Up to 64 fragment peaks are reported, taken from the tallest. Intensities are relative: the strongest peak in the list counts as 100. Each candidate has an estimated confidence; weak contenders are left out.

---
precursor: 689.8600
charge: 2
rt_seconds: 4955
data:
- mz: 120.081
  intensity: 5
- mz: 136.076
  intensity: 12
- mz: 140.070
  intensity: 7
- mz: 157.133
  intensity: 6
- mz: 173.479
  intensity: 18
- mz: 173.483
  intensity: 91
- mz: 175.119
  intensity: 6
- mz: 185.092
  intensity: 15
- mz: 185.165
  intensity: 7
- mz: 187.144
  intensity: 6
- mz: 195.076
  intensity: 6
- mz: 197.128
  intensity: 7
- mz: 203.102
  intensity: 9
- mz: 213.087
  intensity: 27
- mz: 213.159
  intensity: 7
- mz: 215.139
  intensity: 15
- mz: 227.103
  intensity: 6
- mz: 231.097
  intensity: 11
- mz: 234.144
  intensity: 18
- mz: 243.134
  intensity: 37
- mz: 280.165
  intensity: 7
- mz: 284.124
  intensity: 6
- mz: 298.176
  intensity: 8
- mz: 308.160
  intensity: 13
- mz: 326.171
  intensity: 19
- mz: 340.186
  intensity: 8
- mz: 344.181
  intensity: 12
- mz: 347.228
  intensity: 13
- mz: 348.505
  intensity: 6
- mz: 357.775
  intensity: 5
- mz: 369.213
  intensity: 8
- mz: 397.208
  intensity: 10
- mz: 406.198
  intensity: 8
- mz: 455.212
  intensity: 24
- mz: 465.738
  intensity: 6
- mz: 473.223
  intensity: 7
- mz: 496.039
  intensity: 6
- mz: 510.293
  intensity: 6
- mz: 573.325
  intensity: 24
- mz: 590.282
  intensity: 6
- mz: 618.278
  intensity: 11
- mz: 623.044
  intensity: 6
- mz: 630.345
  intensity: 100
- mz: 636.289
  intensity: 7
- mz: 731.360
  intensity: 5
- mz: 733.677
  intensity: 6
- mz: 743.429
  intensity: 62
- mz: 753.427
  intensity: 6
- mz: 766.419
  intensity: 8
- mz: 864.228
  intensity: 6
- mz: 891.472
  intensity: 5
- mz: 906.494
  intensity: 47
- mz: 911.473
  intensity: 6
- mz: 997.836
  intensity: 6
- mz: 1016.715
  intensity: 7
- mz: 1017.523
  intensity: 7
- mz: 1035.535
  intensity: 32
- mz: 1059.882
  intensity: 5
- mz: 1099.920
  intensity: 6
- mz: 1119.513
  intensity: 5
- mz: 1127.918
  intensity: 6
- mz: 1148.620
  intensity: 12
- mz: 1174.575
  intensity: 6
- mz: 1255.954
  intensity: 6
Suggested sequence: ETLEYLGPELSK (prob. 99%)
Modifications: none; Molecular formula: C62H99N13O22; Calculated monoisotopic mass: 1377.7028 Da; Precursor error: +1.9 ppm; Share of listed intensity explained: 63%; Bonds covered: 8 of 11; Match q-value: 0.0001; Protein: NADH:flavin oxidoreductase/NADH oxidase N-terminal domain-containing protein (CHLRE_17g727300v5, A8J6R7); Species: Chlamydomonas reinhardtii; Order taken from the database: E1-T2, P8-E9, S11-K12
Peak identities:
* 136.076 = Imm-Y
* 187.144 = TL-CO internal
* 197.128 = TL-H2O internal
* 203.102 = a2
* 213.087 = b2-H2O
* 215.139 = TL internal
* 227.103 = PE internal
* 231.097 = b2
* 234.144 = y2
* 243.134 = LE internal
* 284.124 = GPE internal
* 326.171 = b3-H2O
* 340.186 = PEL internal
* 344.181 = b3
* 347.228 = y3
* 397.208 = LGPE internal
* 406.198 = LEY internal
* 455.212 = b4-H2O
* 473.223 = b4
* 573.325 = y5
* 618.278 = b5-H2O
* 630.345 = y6
* 636.289 = b5
* 731.360 = b6-H2O
* 743.429 = y7
* 906.494 = y8
* 1017.523 = y9-H2O
* 1035.535 = y9
* 1148.620 = y10

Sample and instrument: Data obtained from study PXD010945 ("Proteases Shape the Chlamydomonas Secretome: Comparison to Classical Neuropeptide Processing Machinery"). The sample derives from Chlamydomonas reinhardtii. Sample details: material: soluble secretome of mating gametes; extract: SDS-PAGE gel slice, tryptic digest. The protease used was trypsin. Instrument used: Orbitrap Fusion. Fragmentation used: HCD.